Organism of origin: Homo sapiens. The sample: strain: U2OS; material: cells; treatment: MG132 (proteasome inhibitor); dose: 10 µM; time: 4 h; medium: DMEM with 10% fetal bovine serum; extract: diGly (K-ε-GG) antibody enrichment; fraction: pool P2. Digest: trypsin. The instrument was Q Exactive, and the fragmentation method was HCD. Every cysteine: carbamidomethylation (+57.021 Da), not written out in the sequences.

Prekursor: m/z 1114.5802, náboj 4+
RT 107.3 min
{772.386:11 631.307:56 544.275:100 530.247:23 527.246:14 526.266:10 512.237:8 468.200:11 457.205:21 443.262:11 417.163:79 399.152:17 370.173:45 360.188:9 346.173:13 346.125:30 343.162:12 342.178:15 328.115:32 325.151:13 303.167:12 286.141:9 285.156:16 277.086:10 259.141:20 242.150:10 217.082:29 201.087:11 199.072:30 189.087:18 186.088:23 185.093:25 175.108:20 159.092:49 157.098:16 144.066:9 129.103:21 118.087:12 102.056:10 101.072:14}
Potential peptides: {"DTEAIK[+114.0429]SLQVEM[+15.9949]WPLLTAEQNHLLHLVLQETISPSGQGV": 0.90}
Modified residues: a diglycine remnant of ubiquitin on K6 and oxidation on M12; Molecular formula: C196H316N52O64S; Mass error: +2.8 ppm; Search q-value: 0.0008; Species: Homo sapiens; Measured neutral mass: 4454.292 Da; Stretches of unproven order: D1-T2, S7-I32, P34-S35
Explained peaks: imm Q = 101.072, imm E = 102.056, y1 = 118.087, y2-H2O = 157.098, imm W = 159.092, y2 = 175.108, SP internal = 185.093, GQ internal = 186.088, a2 = 189.087, b2-H2O = 199.072, EA internal = 201.087, b2 = 217.082, LQ internal = 242.150, EM[+15.9949] internal = 277.086, y3-H2O = 285.156, y3-NH3 = 286.141, y3 = 303.167, b3-H2O = 328.115, y4-H2O = 342.178, y4-NH3 = 343.162, b3 = 346.125, y4 = 360.188, PSGQ internal = 370.173, b4-H2O = 399.152, b4 = 417.163, IK[+114.0429]S internal = 443.262, b5-H2O = 512.237, y6-H2O = 526.266, y6-NH3 = 527.246, b5 = 530.247, y6 = 544.275, y7 = 631.307, b6 = 772.386